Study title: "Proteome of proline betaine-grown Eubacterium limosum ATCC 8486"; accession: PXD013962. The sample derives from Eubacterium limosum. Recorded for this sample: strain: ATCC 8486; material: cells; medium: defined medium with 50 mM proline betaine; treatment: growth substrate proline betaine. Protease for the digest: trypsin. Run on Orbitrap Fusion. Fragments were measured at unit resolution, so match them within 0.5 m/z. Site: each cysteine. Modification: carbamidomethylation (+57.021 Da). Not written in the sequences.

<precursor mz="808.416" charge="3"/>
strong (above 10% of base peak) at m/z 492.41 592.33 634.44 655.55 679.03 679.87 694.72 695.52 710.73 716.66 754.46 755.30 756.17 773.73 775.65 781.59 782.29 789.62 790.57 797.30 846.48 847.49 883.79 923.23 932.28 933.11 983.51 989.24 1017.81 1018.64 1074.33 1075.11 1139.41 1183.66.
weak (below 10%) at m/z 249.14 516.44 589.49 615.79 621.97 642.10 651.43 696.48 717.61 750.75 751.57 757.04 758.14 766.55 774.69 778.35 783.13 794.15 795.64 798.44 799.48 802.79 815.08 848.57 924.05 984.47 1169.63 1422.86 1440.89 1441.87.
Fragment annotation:
249.14 → a(2)
492.41 → y(9) 2+
589.49 → y(16) 3+
592.33 → y(11) 2+
621.97 → y(17) 3+
634.44 → y(6)
642.10 → y(12) 2+
655.55 → b(12)-H2O 2+ or b(18) 3+
679.03 → y(19) 3+
716.66 → y(20) 3+
750.75 → y(14) 2+
778.35 → b(7)-NH3
789.62 → b(14) 2+
795.64 → b(7)
815.08 → y(15) 2+
846.48 → y(8)
847.49 → y(8) iso1
883.79 → y(16) 2+
923.23 → y(17)-H2O 2+ or b(8)
932.28 → y(17) 2+
983.51 → y(9)
984.47 → y(9) iso1
989.24 → y(18) 2+
1017.81 → y(19) 2+
1074.33 → y(20) 2+
1139.41 → b(21) 2+
1183.66 → y(11)
1422.86 → b(13)-H2O
1440.89 → b(13)
1441.87 → b(13) iso1
Proposed peptide: YLLGNPHQAFVSIHPDSSLAEK (confident, 99%)
Formula: C110H167N29O33; Share of listed intensity explained: 62%; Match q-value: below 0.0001; Precursor neutral mass: 2422.226 Da; Order not fixed by the main ion series: Y1-L2, A9-F10, S12-I13, P15-D16, S17-E21